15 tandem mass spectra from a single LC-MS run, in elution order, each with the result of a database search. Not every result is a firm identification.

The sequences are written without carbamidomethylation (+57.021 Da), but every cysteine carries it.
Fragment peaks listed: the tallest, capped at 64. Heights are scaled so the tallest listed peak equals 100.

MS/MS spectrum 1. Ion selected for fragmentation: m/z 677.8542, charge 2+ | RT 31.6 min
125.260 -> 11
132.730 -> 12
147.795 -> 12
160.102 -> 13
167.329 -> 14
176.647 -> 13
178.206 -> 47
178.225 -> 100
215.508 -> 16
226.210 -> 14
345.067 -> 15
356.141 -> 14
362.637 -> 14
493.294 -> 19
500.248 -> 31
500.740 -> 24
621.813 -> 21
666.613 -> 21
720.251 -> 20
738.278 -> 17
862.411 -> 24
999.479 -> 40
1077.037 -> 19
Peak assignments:
493.29,b3+
500.25,y8++
862.41,y7+
999.48,y8+
Match: IK[+114.0429]HACQLSQR [uncertain, 60%]

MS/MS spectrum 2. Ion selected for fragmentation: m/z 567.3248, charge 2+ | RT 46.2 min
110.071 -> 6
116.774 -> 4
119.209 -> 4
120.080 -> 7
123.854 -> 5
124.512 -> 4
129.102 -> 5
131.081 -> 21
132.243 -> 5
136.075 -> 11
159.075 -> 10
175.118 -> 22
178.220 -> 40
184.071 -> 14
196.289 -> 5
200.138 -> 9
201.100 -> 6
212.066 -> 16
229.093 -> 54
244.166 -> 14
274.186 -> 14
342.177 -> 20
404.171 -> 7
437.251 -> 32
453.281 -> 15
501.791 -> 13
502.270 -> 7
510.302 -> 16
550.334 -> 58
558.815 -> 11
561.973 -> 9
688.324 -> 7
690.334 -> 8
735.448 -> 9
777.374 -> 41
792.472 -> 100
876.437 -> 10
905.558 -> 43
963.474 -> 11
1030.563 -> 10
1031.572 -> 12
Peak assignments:
136.08,imm Y
175.12,y1+
201.10,a2+
212.07,b2-NH3+
229.09,b2+
274.19,y2+
342.18,b3+
437.25,y3+
453.28,y6++
501.79,y7-NH3++
510.30,y7++
550.33,y4+
558.82,precursor-NH3++
792.47,y5+
905.56,y6+
Match: NNIK[+114.0429]LYVR [secure, 99%]
Molecular formula: C50H84N16O14
Backbone bonds with an ion: 7 of 7

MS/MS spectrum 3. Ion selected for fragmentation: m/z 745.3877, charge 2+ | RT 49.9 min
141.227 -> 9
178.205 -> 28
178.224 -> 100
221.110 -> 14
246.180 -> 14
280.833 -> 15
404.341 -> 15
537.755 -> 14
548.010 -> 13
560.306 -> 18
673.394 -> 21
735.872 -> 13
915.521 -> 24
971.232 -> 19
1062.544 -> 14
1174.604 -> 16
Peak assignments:
246.18,y2+
560.31,y5+
673.39,y6+
915.52,y7+
1174.60,y9+
Match: VSEMQK[+114.0429]LDAQVK [probable, 90%]
Molecular formula: C62H108N18O22S
Backbone bonds with an ion: 5 of 11

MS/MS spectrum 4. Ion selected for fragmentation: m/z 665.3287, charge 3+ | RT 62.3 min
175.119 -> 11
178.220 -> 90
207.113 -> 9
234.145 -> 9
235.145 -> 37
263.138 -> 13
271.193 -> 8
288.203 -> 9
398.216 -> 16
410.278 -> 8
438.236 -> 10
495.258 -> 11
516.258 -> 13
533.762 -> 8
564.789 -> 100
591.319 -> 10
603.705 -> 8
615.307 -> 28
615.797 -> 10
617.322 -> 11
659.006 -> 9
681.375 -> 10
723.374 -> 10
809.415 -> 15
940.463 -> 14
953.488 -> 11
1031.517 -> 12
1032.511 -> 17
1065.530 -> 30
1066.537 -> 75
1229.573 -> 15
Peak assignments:
234.15,y2+
398.22,b3+
438.24,y4+
723.37,b6+
809.42,y6+
940.46,y7+
953.49,b8+
Match: FLHPEVTETMEK[+114.0429]GFSK [probable, 90%]
Molecular formula: C89H136N22O28S
Backbone bonds with an ion: 7 of 15

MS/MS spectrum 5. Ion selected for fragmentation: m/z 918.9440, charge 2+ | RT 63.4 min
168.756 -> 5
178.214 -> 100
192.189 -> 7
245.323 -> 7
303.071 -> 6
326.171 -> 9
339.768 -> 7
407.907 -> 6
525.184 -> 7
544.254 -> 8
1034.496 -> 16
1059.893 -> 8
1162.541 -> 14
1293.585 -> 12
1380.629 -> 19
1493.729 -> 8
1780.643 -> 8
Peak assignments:
326.17,b3-H2O+
1034.50,y7+
1162.54,y8+
1293.59,y9+
1380.63,y10+
1493.73,y11+
Match: LTELSMQDEELMK[+114.0429]R [probable, 90%]
Molecular formula: C75H129N21O28S2
Backbone bonds with an ion: 5 of 13

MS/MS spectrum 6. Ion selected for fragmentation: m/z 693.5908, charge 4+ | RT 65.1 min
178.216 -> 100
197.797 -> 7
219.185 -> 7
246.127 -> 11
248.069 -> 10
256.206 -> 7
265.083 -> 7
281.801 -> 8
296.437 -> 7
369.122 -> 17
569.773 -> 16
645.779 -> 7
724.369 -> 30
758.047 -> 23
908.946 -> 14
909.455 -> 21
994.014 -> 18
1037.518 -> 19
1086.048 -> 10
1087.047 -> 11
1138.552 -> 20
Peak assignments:
369.12,b3-H2O+
724.37,y17+++
758.05,y18+++
908.95,y13++
909.46,y13++ iso1
994.01,y15++
1037.52,y16++
1086.05,y17++
Match: EPCITPSGITYDRK[+114.0429]DIEEHLQR [uncertain, 60%]

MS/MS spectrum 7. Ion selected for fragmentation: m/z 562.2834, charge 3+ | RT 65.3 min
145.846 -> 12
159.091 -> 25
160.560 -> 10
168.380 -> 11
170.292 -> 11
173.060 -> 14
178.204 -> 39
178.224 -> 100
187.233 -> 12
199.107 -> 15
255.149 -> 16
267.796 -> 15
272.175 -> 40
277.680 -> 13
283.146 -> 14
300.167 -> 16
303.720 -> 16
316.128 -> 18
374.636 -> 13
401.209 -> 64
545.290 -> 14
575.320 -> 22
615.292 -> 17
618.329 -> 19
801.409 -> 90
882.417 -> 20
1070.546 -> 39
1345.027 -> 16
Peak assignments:
159.09,imm W
199.11,PT internal
272.18,a2+
300.17,b2+
316.13,WE internal
401.21,y6++
575.32,y4+
615.29,b4+
801.41,y6+
1070.55,y9+
Match: WLWEPTAPEKGK[+114.0429]E [uncertain, 55%]; alternatively WLWEPTAPEK[+114.0429]GKE [outside chance, 35%]

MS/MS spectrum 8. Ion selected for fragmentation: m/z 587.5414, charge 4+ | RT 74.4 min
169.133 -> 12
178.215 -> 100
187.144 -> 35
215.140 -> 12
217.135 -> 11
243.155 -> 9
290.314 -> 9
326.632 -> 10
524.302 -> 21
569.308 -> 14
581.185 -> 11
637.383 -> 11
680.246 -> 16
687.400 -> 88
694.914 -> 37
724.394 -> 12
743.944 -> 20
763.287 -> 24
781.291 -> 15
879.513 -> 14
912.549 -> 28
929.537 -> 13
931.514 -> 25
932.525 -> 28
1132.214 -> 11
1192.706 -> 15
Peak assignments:
524.30,y4+
581.19,b5-H2O+
637.38,y5+
680.25,b6-H2O+
694.91,y11++
781.29,b7-H2O+
879.51,y7+
1192.71,y9+
Match: ECGHDVTCPVAK[+114.0429]EIIYTLK [probable, 90%]
Molecular formula: C101H163N27O33S2
Backbone bonds with an ion: 5 of 18

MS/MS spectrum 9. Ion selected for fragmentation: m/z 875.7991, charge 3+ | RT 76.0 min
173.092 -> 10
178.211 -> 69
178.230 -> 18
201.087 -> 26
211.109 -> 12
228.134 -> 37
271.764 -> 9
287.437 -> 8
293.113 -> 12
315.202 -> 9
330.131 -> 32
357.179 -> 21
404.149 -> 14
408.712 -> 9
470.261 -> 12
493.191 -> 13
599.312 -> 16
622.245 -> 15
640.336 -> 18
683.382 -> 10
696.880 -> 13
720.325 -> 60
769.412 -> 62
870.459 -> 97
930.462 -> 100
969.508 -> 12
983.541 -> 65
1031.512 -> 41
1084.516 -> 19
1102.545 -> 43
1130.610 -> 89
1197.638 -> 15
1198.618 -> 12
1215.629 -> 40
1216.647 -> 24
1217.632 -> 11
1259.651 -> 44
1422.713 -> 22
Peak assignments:
173.09,AT internal
211.11,b2-NH3+
228.13,b2+
357.18,b3+
470.26,b4+
599.31,b5+
640.34,b10-H2O++
696.88,b11-H2O++
720.33,y6+
930.46,y8+
969.51,b7+
1031.51,y9+
1102.55,y10+
1197.64,y11-H2O+
1198.62,y11-NH3+
1215.63,y11+
Match: VQELEK[+114.0429]QQVTILATPLPEESMK [probable, 90%]
Molecular formula: C114H193N29O39S
Backbone bonds with an ion: 10 of 21
Probably mixed in: AEEYEFLTPVEEAPK, charge 2, m/z 876.42; its peaks: b2+ 201.09, y3+ 315.20, b3+ 330.13, b4+ 493.19, y7+ 769.41, y8+ 870.46, y9+ 983.54, y10+ 1130.61, y11+ 1259.65, y12+ 1422.71

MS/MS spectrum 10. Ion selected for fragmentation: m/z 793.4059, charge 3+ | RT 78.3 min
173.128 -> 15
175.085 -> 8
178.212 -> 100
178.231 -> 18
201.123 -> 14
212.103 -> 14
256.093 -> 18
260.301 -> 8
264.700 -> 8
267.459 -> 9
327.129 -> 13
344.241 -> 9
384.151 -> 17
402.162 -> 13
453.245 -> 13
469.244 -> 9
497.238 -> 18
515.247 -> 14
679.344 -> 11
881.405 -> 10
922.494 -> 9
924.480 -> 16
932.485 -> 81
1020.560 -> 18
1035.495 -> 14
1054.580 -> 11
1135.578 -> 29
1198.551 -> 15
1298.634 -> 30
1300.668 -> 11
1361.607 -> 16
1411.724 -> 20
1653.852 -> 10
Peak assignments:
212.10,PN internal
256.09,b3-H2O+
327.13,b4-H2O+
384.15,b5-H2O+
402.16,b5+
453.25,PNLQ internal
497.24,b6-H2O+
515.25,b6+
679.34,y6+
932.49,y15++
1020.56,y8+
1135.58,y9+
1298.63,y10+
1411.72,y11+
Match: DGTAGIPNLQLYDVK[+114.0429]TGTCLK [probable, 90%]
Molecular formula: C102H168N28O35S
Backbone bonds with an ion: 7 of 20

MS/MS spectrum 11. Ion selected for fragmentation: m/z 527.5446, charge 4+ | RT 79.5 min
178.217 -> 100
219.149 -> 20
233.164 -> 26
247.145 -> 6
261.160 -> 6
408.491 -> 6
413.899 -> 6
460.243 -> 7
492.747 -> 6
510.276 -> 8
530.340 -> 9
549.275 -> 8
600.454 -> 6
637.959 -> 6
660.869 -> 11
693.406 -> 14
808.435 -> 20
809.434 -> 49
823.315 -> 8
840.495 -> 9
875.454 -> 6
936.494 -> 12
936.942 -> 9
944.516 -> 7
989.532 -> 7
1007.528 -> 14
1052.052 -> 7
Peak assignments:
233.16,a2+
261.16,b2+
530.34,y3+
693.41,y4+
808.44,y5+
936.49,y6+
1007.53,y7+
Match: FIDKQLELLAQDYK[+114.0429]LR [probable, 90%]
Molecular formula: C96H155N25O28
Backbone bonds with an ion: 6 of 15

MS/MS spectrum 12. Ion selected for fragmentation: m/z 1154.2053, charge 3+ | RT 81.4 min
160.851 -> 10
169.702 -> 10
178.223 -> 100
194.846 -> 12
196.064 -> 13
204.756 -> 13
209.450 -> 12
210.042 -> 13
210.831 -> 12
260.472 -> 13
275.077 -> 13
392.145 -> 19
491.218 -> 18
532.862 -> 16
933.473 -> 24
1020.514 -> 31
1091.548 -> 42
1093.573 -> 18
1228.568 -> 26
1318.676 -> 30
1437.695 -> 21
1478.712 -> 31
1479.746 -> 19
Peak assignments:
392.15,b3+
491.22,b4+
933.47,y8+
1020.51,y9+
1091.55,y10+
1318.68,y13+
1478.71,y14+
Match: FEDVVNQSSPK[+114.0429]NCTVYCGGIASGLTDQLMR [uncertain, 60%]

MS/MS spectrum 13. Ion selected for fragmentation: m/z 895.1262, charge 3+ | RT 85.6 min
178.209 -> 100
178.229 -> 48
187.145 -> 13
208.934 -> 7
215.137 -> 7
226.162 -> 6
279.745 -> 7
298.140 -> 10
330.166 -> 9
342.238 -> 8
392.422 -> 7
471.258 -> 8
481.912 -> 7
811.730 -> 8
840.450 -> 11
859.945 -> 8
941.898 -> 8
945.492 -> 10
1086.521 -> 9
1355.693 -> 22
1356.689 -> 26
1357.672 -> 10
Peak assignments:
187.15,a2+
215.14,b2+
298.14,PAE internal
330.17,b3+
945.49,y7+
1086.52,b10+
1355.69,y11+
1356.69,y11+ iso1
Match: TLDLSNNQLSEIPAELADCPK[+114.0429]LK [uncertain, 55%]; alternatively TLDLSNNQLSEIPAELADCPKLK[+114.0429] [outside chance, 5%]

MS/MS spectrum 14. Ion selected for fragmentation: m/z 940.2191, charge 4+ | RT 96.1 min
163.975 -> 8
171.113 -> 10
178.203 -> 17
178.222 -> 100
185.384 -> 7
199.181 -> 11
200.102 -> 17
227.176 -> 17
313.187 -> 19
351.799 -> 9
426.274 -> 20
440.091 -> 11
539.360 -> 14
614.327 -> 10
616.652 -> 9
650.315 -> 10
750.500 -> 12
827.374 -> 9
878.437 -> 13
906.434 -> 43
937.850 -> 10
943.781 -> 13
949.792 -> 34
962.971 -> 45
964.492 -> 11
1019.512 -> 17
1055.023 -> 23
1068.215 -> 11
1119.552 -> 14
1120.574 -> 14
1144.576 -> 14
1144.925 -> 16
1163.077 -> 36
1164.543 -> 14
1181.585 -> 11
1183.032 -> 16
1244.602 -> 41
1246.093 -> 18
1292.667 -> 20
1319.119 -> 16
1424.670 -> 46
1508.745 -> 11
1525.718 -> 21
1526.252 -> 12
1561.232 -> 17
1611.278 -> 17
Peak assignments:
199.18,a2+
227.18,b2+
313.19,IAQ internal
426.27,b4+
539.36,b5+
906.43,y13++
949.79,y22+++
962.97,y14++
1019.51,y15++
1055.02,y16++
1119.55,y17++
1163.08,y18++
1244.60,y19++
Match: LIAQIVASDPDFYSEAILGK[+114.0429]TNQEYCDWIKR [uncertain, 55%]; alternatively LIAQIVASDPDFYSEAILGKTNQEYCDWIK[+114.0429]R [outside chance, 35%]

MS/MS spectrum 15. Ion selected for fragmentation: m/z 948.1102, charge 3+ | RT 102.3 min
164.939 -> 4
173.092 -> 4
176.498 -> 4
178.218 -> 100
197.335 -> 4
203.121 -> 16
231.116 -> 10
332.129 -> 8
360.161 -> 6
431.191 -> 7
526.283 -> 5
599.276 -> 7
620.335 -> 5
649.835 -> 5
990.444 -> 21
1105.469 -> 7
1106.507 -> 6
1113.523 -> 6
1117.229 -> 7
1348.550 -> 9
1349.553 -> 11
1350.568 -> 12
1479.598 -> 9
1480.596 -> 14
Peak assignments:
203.12,a2+
231.12,b2+
332.13,MEA internal
360.16,b3+
431.19,b4+
599.28,y5+
620.34,LYTK[+114.0429] internal
990.44,y8+
1105.47,y9+
1106.51,y17++
1113.52,b18-H2O++
1348.55,y11+
1349.55,y11+ iso1
1350.57,y11+ iso2
1479.60,y12+
1480.60,y12+ iso1
Match: VMEALSLYTK[+114.0429]LMNEDPMYSMYAK [probable, 90%]
Molecular formula: C125H196N28O39S4
Backbone bonds with an ion: 9 of 22

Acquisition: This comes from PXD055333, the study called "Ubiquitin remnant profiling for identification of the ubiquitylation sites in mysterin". This one is from Homo sapiens. Sample details: strain: HEK293T; material: cells; genotype: mysterin wild type overexpression; extract: K-ε-GG ubiquitin remnant peptide enrichment. For digestion, trypsin was used. Fragment spectra were generated by HCD and measured on Orbitrap Fusion Lumos.